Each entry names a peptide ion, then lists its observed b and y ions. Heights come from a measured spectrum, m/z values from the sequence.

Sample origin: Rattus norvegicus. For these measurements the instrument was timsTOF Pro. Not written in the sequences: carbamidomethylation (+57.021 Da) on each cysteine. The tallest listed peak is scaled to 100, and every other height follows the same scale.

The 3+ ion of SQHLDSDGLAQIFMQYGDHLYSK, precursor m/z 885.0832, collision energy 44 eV
| 477.220 | 100 | b9^2
| 1388.630 | 67 | y11
| 633.310 | 64 | b12^2
| 491.735 | 61 | y8^2
| 1024.469 | 53 | b10
| 510.292 | 51 | y4
| 621.285 | 51 | y10^2
| 1036.991 | 49 | y18^2
| 512.738 | 46 | b10^2
| 581.268 | 42 | b5
| 576.768 | 42 | b11^2
| 815.390 | 42 | y13^2
| 1219.576 | 41 | y21^2
| 819.400 | 40 | y7
| 694.819 | 38 | y11^2
| 907.451 | 37 | y15^2
| 1210.552 | 37 | b21^2
| 917.925 | 36 | b16^2
| 668.300 | 32 | b6
| 1241.562 | 30 | y10
| 1543.721 | 30 | b14
| 762.378 | 29 | y6
| 1129.021 | 28 | b20^2
| 466.241 | 27 | b4
| 1072.479 | 26 | b19^2
| 1152.528 | 24 | b11
| 397.208 | 24 | y3
| 840.348 | 23 | b8
| 953.432 | 22 | b9
| 982.463 | 21 | y8
| 1151.046 | 21 | y20^2
| 783.327 | 20 | b7
| 1094.504 | 20 | y19^2
| 353.157 | 16 | b3
| 751.361 | 14 | y12^2
| 772.364 | 7 | b14^2
| 647.351 | 5 | y5
| 1110.521 | 5 | y9

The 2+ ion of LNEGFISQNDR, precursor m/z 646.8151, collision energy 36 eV
| 879.432 | 100 | y7
| 619.279 | 88 | y5
| 228.134 | 68 | b2
| 414.198 | 67 | b4
| 732.363 | 60 | y6
| 561.267 | 58 | b5
| 532.247 | 55 | y4
| 936.453 | 54 | y8
| 1179.539 | 48 | y10
| 674.351 | 45 | b6
| 1065.496 | 43 | y9
| 404.189 | 10 | y3

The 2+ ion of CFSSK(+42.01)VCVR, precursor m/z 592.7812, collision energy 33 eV
| 877.456 | 100 | y7
| 790.424 | 58 | y6
| 533.286 | 35 | y4
| 703.392 | 33 | y5
| 1024.524 | 32 | y8
| 395.138 | 21 | b3
| 652.276 | 20 | b5
| 308.106 | 19 | b2
| 434.218 | 19 | y3
| 274.187 | 16 | y2
| 911.375 | 14 | b7
| 751.344 | 3 | b6